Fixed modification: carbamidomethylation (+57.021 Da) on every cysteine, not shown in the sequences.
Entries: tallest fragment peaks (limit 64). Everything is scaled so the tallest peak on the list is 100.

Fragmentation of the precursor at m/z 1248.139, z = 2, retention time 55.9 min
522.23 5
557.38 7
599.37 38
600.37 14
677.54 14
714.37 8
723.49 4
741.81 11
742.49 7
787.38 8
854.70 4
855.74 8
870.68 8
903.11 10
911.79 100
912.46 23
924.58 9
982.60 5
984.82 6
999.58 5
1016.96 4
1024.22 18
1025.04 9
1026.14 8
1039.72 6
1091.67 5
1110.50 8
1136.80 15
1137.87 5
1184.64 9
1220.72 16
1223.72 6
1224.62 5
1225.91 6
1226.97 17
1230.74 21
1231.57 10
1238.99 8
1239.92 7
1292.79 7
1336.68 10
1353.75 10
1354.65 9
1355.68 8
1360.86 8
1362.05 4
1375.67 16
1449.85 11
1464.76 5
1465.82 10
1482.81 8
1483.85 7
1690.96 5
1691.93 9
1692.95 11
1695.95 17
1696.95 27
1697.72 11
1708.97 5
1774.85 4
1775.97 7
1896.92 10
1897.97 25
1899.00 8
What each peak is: 599.37 -> y5; 714.37 -> y6; 870.68 -> y7; 999.58 -> y8; 1353.75 -> y12; 677.54 -> y12^2; 1482.81 -> y13; 741.81 -> y13^2; 1708.97 -> y15; 911.79 -> y16^2; 787.38 -> b7; 1896.92 -> b17; 982.60 -> y8-17; 1336.68 -> y12-17; 1464.76 -> y13-18; 1465.82 -> y13-17; 1690.96 -> y15-18; 1691.93 -> y15-17; 1292.79 -> b12-18; 1110.50 -> y9-18 or b20^2; 1238.99 -> prec-18^2; 600.37 -> y5 isotope; 1354.65 -> y12 isotope; 1483.85 -> y13 isotope; 1692.95 -> y15-17 isotope
Ranking:
  VSQMLDIPEEPAGEERDIIPTR | 90%
PTMs: none
Molecular formula: C106H175N29O38S
Backbone bonds with an ion: 8 of 21
Protein: 30S ribosomal protein S30 (H641_02287, U1FF52)
Observed mass: 2494.263 Da
Order not shown by the fragments: V1-D6, P8-E9, P11-E14, I18-R22

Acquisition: Source organism: Cutibacterium granulosum DSM 20700. Proteins were subjected to digestion with trypsin. Instrument: Orbitrap Fusion Lumos (fragmentation by CID). MS2 resolution: low (0.5 m/z tolerance).